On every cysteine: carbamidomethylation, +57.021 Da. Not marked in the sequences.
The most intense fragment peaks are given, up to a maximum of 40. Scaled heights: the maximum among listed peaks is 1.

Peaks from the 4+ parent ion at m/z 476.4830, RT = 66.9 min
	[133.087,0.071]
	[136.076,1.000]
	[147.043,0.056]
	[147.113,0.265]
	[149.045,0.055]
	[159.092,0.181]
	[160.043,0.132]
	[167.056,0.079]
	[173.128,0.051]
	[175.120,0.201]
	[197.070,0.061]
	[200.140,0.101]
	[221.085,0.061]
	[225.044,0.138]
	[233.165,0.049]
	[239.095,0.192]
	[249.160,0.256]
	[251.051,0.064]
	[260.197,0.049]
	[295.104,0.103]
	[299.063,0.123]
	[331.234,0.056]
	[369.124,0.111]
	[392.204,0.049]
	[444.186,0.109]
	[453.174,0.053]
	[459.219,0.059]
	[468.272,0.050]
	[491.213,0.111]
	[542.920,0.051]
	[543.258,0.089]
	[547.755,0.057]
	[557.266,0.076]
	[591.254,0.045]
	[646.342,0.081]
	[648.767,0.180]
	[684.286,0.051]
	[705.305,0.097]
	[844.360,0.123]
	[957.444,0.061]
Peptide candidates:
- YIGRDDVWDHAEDALK	fairly confident
Elemental formula: C84H123N23O28 | Precursor error: +6.4 ppm | Bonds covered: 6 of 15 | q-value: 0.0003 | Organism: Kuenenia stuttgartiensis | Residues whose order the peaks leave open: Y1-I2, G3-D9, A11-D13
Peak identities: 136.076 immonium Y; 147.113 y1; 159.092 immonium W; 249.160 a2; 260.197 y2; 331.234 y3; 392.204 y7++; 444.186 int. GRDD; 453.174 int. DHAE; 542.920 y14+++; 543.258 y14+++ isotope; 646.342 y6

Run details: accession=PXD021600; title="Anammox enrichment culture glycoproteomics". Species listed for the study: Candidatus Kuenenia stuttgartensis and Candidatus Brocadia sapporoensis. Cleaved with trypsin. Setup: Q Exactive, HCD.